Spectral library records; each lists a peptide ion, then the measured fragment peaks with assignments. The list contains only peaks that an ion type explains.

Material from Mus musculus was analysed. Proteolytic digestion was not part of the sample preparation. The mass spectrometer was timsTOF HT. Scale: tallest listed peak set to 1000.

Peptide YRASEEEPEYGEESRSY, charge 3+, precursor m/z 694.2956
  mass:227.101; h:144; annotation:internal-EP
  mass:390.164; h:50; annotation:internal-PEY
  mass:425.217; h:76; annotation:y3
  mass:481.714; h:96; annotation:b8++
  mass:486.706; h:76; annotation:y8-H2O++
  mass:495.711; h:412; annotation:y8++
  mass:512.249; h:308; annotation:y4
  mass:537.232; h:135; annotation:b9-H2O++
  mass:546.236; h:50; annotation:b9++
  mass:599.748; h:97; annotation:y10-H2O++
  mass:607.284; h:131; annotation:b5
  mass:608.762; h:1000; annotation:y10++
  mass:627.768; h:197; annotation:b10++
  mass:641.289; h:552; annotation:y5
  mass:656.275; h:98; annotation:b11++
  mass:688.292; h:58; annotation:precursor-H2O+++
  mass:736.329; h:177; annotation:b6
  mass:770.332; h:229; annotation:y6
  mass:827.353; h:765; annotation:y7
  mass:847.353; h:46; annotation:b7-H2O
  mass:865.371; h:928; annotation:b7
  mass:950.406; h:41; annotation:b16++
  mass:990.418; h:337; annotation:y8
  mass:1091.460; h:228; annotation:b9
  mass:1119.464; h:71; annotation:y9
  mass:1216.511; h:76; annotation:y10
Match confidence: high

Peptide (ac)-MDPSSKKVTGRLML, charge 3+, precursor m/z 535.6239
  mass:289.086; h:23; annotation:b2
  mass:400.217; h:54; annotation:internal-PSSK
  mass:439.595; h:424; annotation:y12+++
  mass:477.938; h:167; annotation:y13+++
  mass:523.333; h:22; annotation:y9++
  mass:528.318; h:79; annotation:internal-PSSKK
  mass:529.624; h:26; annotation:precursor-H2O+++
  mass:566.847; h:38; annotation:y10++
  mass:589.350; h:75; annotation:y5
  mass:601.358; h:29; annotation:y11-H2O++
  mass:610.366; h:273; annotation:y11++
  mass:627.384; h:38; annotation:internal-PSSKKV
  mass:649.885; h:31; annotation:y12-H2O++
  mass:658.890; h:1000; annotation:y12++
  mass:690.401; h:365; annotation:y6
  mass:707.400; h:68; annotation:y13-H2O++
  mass:716.403; h:573; annotation:y13++
  mass:789.469; h:108; annotation:y7
  mass:917.562; h:42; annotation:y8
Match confidence: high

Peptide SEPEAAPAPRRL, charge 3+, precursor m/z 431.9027
  mass:271.181; h:58; annotation:y4++
  mass:288.203; h:55; annotation:y2
  mass:346.711; h:211; annotation:y6-NH3++
  mass:355.224; h:136; annotation:y6++
  mass:426.266; h:707; annotation:y8++
  mass:481.786; h:189; annotation:y9-H2O++
  mass:490.786; h:919; annotation:y9++
  mass:524.333; h:301; annotation:y4-NH3
  mass:530.798; h:69; annotation:y10-NH3++
  mass:531.304; h:81; annotation:y10-NH3++ iso1
  mass:539.314; h:1000; annotation:y10++
  mass:541.360; h:116; annotation:y4
  mass:594.823; h:155; annotation:y11-H2O++
  mass:595.367; h:68; annotation:y5-NH3
  mass:692.423; h:406; annotation:y6-NH3
  mass:709.444; h:99; annotation:y6
  mass:763.462; h:269; annotation:y7-NH3
  mass:851.529; h:67; annotation:y8
Match confidence: high

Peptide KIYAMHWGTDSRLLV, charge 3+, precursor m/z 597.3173
  mass:457.225; h:58; annotation:b7-NH3++
  mass:465.737; h:78; annotation:b7++
  mass:523.789; h:78; annotation:y9++
  mass:536.259; h:67; annotation:b9-NH3++
  mass:587.388; h:282; annotation:y5
  mass:591.315; h:70; annotation:precursor-H2O+++
  mass:591.648; h:733; annotation:precursor-NH3+++
  mass:607.323; h:138; annotation:b5
  mass:657.835; h:82; annotation:y11++
  mass:693.366; h:66; annotation:y12++
  mass:702.410; h:119; annotation:y6
  mass:744.389; h:181; annotation:b6
  mass:774.886; h:1000; annotation:y13++
  mass:803.468; h:188; annotation:y7
  mass:831.428; h:437; annotation:y14++
  mass:860.488; h:585; annotation:y8
Match confidence: high